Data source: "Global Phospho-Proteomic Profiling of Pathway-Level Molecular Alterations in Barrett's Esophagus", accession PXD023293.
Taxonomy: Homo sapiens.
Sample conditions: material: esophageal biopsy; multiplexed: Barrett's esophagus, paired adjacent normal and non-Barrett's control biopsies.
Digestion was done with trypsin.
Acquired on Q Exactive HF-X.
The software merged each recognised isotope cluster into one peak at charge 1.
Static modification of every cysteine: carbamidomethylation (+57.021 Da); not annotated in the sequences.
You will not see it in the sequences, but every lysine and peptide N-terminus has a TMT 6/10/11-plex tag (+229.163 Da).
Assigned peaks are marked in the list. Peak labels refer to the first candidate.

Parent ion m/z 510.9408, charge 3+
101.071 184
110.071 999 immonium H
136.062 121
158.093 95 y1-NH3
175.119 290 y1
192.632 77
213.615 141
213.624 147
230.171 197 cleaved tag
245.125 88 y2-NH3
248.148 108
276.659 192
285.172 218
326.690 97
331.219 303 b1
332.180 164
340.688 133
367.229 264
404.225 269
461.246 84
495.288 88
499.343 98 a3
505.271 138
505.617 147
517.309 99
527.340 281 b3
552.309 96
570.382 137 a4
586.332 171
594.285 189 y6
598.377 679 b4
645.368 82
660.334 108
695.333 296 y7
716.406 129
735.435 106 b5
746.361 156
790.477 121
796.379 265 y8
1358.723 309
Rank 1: TPVAHTTSASSSR
Est. probability: 99%
Other possibilities: n/a
Elemental formula: C60[13C]4H108N19[15N]O23
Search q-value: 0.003
Protein match: Mucin-6 (MUC6, Q6W4X9)
Precursor neutral mass: 1529.801 Da
Residues the ladder does not order: P2-V3, S8-S12